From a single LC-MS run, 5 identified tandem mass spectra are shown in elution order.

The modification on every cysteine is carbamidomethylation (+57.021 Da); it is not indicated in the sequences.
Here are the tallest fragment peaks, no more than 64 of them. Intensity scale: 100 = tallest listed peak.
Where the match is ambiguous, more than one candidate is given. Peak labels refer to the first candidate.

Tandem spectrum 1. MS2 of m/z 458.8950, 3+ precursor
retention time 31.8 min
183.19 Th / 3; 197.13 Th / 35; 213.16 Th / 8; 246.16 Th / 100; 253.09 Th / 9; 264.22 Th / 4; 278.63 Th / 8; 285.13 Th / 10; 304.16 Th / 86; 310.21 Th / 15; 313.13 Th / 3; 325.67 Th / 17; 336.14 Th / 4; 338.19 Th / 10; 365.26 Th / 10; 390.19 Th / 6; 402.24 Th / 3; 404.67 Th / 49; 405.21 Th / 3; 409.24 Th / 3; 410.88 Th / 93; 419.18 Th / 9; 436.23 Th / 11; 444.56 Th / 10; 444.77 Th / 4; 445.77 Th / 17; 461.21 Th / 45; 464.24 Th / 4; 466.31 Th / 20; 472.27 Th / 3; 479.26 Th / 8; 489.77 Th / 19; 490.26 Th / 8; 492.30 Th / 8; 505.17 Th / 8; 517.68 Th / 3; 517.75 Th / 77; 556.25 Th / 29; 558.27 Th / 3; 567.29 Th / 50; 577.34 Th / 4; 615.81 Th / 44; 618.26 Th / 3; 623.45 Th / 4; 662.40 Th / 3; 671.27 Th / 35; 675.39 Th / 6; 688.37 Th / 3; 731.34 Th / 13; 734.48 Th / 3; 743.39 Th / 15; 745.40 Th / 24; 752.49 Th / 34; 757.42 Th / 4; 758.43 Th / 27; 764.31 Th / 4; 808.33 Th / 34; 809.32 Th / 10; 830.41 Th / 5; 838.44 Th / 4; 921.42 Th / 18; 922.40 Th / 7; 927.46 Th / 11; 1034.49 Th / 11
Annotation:
| m/z | ion |
|---|---|
| 304.16 | y2 |
| 419.18 | y3 |
| 556.25 | y4 |
| 278.63 | y4^2+ |
| 671.27 | y5 |
| 336.14 | y5^2+ |
| 808.33 | y6 |
| 404.67 | y6^2+ |
| 921.42 | y7 |
| 461.21 | y7^2+ |
| 1034.49 | y8 |
| 517.75 | y8^2+ |
| 567.29 | y9^2+ |
| 615.81 | y10^2+ |
| 410.88 | y10^3+ |
| 197.13 | int PV |
| 213.16 | int VL |
| 253.09 | int HD |
| 310.21 | int PVL |
| 479.26 | int LLHD |
Peptide: (carb)-TPVLLHDHDER (firm)
Mass error: -4.1 ppm; Source protein: Aminoacylase-1 (ACY1, Q03154); Species: Homo sapiens; Residues the ladder does not order: E10-R11

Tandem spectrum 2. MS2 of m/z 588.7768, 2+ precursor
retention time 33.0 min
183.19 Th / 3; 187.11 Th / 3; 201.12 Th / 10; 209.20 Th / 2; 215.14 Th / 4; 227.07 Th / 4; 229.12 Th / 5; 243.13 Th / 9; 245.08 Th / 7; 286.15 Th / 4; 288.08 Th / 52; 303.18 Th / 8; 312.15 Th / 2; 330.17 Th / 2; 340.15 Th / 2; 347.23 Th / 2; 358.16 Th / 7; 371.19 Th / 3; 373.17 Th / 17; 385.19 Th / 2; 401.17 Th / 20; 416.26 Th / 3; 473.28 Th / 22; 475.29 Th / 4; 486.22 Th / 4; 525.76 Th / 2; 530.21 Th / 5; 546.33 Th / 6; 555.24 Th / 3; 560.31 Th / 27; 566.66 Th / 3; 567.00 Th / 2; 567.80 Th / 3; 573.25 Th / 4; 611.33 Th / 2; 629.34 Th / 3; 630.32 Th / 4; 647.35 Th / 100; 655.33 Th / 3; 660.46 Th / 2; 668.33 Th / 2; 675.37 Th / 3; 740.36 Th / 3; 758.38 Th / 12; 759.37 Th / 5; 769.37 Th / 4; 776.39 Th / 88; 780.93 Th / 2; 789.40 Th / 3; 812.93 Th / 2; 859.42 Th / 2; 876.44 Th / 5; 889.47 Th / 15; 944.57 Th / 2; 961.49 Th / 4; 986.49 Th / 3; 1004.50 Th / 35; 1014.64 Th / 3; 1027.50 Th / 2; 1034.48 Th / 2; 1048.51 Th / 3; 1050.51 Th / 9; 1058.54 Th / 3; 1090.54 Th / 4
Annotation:
| m/z | ion |
|---|---|
| 303.18 | y2 |
| 416.26 | y3 |
| 473.28 | y4 |
| 560.31 | y5 |
| 647.35 | y6 |
| 776.39 | y7 |
| 889.47 | y8 |
| 1004.50 | y9 |
| 288.08 | b2 |
| 401.17 | b3 |
| 530.21 | b4 |
| 286.15 | y2-NH3 |
| 629.34 | y6-H2O |
| 630.32 | y6-NH3 |
| 758.38 | y7-H2O |
| 986.49 | y9-H2O |
| 373.17 | a3 |
| 201.12 | int DL-CO |
| 215.14 | int LE-CO |
| 229.12 | int DL |
| 243.13 | int LE |
| 312.15 | int LES-H2O |
| 330.17 | int LES |
| 340.15 | int DLE-H2O |
| 358.16 | int DLE |
Peptide: (carb)-EDLESSGLQR (firm)
Mass error: -2.4 ppm; Source protein: Jupiter microtubule associated homolog 1 (JPT1, Q9UK76); Species: Homo sapiens; Residues the ladder does not order: Q9-R10

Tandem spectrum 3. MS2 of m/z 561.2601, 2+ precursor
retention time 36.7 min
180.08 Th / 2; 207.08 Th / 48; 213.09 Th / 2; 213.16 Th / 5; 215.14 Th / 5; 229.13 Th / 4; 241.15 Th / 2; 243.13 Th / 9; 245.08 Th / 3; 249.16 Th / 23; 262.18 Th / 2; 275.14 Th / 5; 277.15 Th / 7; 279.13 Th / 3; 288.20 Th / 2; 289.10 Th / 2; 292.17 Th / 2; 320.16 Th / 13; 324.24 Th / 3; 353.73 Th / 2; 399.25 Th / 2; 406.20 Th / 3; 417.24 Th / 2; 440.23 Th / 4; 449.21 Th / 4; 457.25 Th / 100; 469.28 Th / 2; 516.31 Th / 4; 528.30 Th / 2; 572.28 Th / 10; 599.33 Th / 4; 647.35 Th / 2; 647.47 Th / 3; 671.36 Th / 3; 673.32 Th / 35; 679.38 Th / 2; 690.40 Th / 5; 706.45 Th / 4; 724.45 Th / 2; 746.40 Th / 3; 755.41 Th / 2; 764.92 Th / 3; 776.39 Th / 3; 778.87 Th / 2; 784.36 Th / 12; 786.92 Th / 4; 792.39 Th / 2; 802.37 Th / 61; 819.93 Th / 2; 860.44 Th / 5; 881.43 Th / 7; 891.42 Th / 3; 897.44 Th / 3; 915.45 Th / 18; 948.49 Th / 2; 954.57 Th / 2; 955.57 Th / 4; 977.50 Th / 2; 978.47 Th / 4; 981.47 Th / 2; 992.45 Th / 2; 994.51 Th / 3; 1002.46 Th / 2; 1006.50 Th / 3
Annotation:
| m/z | ion |
|---|---|
| 457.25 | y4 |
| 229.13 | y4^2+ |
| 572.28 | y5 |
| 673.32 | y6 |
| 802.37 | y7 |
| 915.45 | y8 |
| 207.08 | b1 |
| 320.16 | b2 |
| 440.23 | y4-NH3 |
| 784.36 | y7-H2O |
| 897.44 | y8-H2O |
| 292.17 | a2 |
| 213.09 | int DP |
| 215.14 | int IE-CO |
| 243.13 | int IE |
Peptide: (carb)-YIETDPANR (firm)
Mass error: -8.2 ppm; Source protein: Gelsolin (GSN, P06396); Species: Homo sapiens; Residues the ladder does not order: P6-R9

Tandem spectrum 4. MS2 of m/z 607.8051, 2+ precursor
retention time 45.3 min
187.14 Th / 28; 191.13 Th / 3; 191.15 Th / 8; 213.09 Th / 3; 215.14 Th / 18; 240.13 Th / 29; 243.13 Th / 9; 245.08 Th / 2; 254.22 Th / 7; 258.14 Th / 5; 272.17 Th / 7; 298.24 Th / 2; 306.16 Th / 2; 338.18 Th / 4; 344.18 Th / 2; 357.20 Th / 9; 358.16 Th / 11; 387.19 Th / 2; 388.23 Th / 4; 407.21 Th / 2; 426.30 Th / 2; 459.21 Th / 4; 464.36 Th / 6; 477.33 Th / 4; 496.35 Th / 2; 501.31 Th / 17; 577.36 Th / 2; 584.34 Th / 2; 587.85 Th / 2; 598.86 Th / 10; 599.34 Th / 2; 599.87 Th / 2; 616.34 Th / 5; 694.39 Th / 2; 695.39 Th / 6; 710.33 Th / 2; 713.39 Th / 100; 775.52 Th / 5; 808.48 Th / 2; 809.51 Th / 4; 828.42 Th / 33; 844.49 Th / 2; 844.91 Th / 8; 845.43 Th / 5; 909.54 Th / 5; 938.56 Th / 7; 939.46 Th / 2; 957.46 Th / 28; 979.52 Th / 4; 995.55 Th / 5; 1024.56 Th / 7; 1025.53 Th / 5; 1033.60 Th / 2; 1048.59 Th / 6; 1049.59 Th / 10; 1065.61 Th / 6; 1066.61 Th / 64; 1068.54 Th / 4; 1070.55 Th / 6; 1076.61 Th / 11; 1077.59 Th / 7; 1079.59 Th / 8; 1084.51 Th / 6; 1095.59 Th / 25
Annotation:
| m/z | ion |
|---|---|
| 388.23 | y3 |
| 501.31 | y4 |
| 616.34 | y5 |
| 713.39 | y6 |
| 357.20 | y6^2+ |
| 828.42 | y7 |
| 957.46 | y8 |
| 1070.55 | y9 |
| 258.14 | b2 |
| 387.19 | b3 |
| 240.13 | b2-H2O |
| 213.09 | int DP |
| 215.14 | int LE-CO |
| 243.13 | int LE |
| 245.08 | int ED |
| 358.16 | int LED |
Peptide: (carb)-TLEDPDLNVR (firm)
Mass error: +1.5 ppm; Source protein: Cullin-associated NEDD8-dissociated protein 1 (CAND1, Q86VP6); Species: Homo sapiens; Residues the ladder does not order: N8-R10

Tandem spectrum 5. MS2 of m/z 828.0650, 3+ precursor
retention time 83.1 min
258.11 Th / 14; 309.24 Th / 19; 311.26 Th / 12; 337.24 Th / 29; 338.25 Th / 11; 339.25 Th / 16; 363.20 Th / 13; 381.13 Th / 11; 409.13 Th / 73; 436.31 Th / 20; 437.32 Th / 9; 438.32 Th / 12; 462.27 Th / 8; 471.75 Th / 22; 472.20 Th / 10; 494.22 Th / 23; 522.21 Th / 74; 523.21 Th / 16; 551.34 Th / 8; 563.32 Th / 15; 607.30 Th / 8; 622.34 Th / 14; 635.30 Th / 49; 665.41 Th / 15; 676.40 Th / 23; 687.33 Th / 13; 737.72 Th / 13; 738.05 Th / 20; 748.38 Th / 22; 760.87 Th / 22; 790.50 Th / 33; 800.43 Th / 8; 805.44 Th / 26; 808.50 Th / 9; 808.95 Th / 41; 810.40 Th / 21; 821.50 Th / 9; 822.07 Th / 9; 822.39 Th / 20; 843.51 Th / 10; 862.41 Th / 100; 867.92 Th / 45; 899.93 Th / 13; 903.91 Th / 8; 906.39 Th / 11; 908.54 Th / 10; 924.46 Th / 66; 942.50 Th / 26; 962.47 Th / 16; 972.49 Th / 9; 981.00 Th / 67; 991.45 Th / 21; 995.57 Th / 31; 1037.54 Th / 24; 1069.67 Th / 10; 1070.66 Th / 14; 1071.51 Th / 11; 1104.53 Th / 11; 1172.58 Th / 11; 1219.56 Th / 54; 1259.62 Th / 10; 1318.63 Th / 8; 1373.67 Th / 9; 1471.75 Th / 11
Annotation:
| m/z | ion |
|---|---|
| 363.20 | y3 |
| 462.27 | y4 |
| 563.32 | y5 |
| 676.40 | y6 |
| 805.44 | y7 |
| 942.50 | y8 |
| 471.75 | y8^2+ |
| 1259.62 | y11 |
| 1373.67 | y12 |
| 687.33 | y12^2+ |
| 760.87 | y13^2+ |
| 810.40 | y14^2+ |
| 867.92 | y15^2+ |
| 924.46 | y16^2+ |
| 981.00 | y17^2+ |
| 1037.54 | y18^2+ |
| 737.72 | y19^3+ |
| 409.13 | b3 |
| 522.21 | b4 |
| 635.30 | b5 |
| 748.38 | b6 |
| 962.47 | b8 |
| 903.91 | b15^2+ |
| 972.49 | y17-NH3^2+ |
| 381.13 | a3 |
| 494.22 | a4 |
| 607.30 | a5 |
| 822.07 | parent-H2O^3+ |
| 822.39 | parent-NH3^3+ |
| 738.05 | y19^3+ M+1 |
Peptide: (pyro)-QCHLLLDVFNSTEHELTVSTR (good)
Mass error: -9.1 ppm; Source protein: Trafficking protein particle complex subunit 9 (TRAPPC9, Q96Q05); Species: Homo sapiens; Residues the ladder does not order: Q1-C2, S11-E13, S19-R21

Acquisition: The analysed material came from Homo sapiens. Proteolytic enzyme: trypsin. Ions fragmented via HCD.